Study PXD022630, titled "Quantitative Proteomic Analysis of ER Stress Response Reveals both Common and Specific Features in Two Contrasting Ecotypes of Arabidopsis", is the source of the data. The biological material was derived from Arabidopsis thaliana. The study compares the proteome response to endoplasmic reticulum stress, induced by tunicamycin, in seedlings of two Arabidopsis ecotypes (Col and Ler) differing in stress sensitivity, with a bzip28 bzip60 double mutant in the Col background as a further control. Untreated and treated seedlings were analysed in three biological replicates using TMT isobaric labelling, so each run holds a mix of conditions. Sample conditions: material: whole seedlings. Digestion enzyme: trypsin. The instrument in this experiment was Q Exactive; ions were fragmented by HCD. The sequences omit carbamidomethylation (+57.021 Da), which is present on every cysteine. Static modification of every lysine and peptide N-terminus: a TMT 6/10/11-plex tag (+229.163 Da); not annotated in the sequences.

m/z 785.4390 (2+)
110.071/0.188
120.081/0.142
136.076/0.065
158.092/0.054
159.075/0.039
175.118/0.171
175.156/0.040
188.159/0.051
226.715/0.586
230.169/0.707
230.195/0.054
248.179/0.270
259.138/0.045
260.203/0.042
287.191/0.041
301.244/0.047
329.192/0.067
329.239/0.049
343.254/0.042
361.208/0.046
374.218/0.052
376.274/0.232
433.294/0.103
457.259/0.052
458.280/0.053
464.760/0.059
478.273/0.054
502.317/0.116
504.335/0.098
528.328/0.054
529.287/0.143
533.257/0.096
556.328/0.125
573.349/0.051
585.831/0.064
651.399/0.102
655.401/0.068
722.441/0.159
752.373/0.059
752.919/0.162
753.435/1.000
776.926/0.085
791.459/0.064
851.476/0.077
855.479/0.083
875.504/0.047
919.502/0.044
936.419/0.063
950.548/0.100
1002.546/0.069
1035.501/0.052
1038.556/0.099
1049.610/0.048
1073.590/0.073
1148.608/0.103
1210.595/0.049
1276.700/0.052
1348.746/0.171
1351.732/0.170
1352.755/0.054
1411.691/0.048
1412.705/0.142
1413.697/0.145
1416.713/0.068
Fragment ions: 376.274 -> y1, 433.294 -> y2, 504.335 -> y3, 651.399 -> y4, 722.441 -> y5, 851.476 -> y6, 950.548 -> y7, 1049.610 -> y8, 287.191 -> b1, 374.218 -> b2, 457.259 -> b3-CH4SO, 556.328 -> b4-CH4SO, 655.401 -> b5-CH4SO, 855.479 -> b7-CH4SO, 1002.546 -> b8-CH4SO, 1073.590 -> b9-CH4SO, 753.435 -> parent-CH4SO 2+, 776.926 -> parent-NH3 2+, 120.081 -> imm(F), 230.169 -> tag ion
Top hit: GSM(ox)VVEAFAGK - confident
Modifications: oxidation on M3; Error: -0.2 ppm; Backbone bonds with an ion: 10 of 10; Precursor neutral mass: 1568.863 Da; Order taken from the database: none